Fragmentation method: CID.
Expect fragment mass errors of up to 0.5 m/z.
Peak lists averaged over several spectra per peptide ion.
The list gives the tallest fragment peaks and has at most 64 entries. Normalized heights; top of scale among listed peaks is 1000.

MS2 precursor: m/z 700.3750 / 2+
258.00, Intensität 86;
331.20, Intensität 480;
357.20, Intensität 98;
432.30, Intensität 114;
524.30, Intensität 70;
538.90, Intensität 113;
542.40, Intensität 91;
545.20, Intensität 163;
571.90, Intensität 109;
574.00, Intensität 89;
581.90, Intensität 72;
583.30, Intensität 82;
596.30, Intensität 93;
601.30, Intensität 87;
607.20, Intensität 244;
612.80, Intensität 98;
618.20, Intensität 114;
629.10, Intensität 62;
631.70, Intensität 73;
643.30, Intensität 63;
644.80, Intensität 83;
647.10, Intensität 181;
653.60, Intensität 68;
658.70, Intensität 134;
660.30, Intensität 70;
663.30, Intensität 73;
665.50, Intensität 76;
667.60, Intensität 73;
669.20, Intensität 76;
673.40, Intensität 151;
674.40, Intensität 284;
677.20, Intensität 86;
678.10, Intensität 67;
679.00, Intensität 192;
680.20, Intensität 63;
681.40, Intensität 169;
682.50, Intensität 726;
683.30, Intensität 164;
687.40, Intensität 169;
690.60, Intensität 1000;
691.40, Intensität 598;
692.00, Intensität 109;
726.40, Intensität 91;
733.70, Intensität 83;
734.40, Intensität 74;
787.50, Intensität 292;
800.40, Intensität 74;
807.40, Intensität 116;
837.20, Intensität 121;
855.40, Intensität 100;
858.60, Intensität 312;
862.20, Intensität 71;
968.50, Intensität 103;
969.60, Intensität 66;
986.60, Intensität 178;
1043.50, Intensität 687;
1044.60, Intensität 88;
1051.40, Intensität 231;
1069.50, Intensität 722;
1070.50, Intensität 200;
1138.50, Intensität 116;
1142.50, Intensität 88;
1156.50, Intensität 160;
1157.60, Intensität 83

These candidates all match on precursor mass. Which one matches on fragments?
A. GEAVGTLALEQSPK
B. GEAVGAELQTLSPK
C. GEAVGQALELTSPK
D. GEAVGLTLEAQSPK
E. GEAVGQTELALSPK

GEAVGQALELTSPK, candidate C. Counting the matched b and y ions gives 10 for A, 13 for B, 20 for C, 10 for D and 13 for E.

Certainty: 99%
Ion assignments: 258.00 (b3) | 331.20 (y3) | 357.20 (b4) | 432.30 (y4) | 524.30 (b6-H2O) | 542.40 (b6) | 545.20 (y5) | 571.90 (y11²⁺) | 596.30 (b7-NH3) | 674.40 (y6) | 726.40 (b8) | 787.50 (y7) | 855.40 (b9) | 858.60 (y8) | 968.50 (b10) | 986.60 (y9) | 1043.50 (y10) | 1044.60 (y10 isotope) | 1051.40 (b11-H2O) | 1069.50 (b11) | 1070.50 (b11 isotope) | 1138.50 (b12-H2O) | 1142.50 (y11) | 1156.50 (b12) | 1157.60 (b12 isotope)